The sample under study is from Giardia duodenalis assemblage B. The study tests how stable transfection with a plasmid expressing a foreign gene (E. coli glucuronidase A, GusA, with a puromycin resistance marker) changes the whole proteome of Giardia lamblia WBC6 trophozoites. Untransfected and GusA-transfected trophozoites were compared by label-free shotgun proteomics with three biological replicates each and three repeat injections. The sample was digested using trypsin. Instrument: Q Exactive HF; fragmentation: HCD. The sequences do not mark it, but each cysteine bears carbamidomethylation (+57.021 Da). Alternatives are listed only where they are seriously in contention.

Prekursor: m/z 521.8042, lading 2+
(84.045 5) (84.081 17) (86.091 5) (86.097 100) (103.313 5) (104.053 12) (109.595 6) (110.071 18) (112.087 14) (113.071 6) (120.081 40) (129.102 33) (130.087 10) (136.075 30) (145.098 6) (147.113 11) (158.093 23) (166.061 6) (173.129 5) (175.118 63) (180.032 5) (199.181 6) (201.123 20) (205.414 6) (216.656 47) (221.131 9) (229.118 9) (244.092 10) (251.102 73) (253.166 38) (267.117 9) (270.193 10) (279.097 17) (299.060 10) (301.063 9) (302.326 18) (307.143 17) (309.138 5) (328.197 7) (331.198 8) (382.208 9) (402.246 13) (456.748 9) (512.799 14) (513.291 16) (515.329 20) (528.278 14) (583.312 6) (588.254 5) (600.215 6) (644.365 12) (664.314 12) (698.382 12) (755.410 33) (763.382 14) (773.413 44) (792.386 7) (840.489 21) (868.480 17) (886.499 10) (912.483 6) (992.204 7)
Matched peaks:
Imm-L/I	86.097
y1	175.118
y7	773.413
b2-NH3	253.166
b7	755.410
y1-NH3	158.093
a8	840.489
y5	515.329
b8	868.480
parent-NH3++	513.291
parent-H2O++	512.799
b4	528.278
Imm-R-NH3	112.087
y4	402.246
b6	698.382
y6	644.365
b2	270.193
y8-NH3++	456.748
b3-NH3	382.208
y3-NH3	328.197
y8-NH3	912.483
Imm-E-H2O	84.045
Proposed peptides:
1. LREELGGLR | 99%
Mods: none
Formula: C44H79N15O14
Calculated mass: 1041.5931 Da
Mass error: +0.7 ppm
Bonds covered: 7 of 8
Precursor neutral mass: 1041.594 Da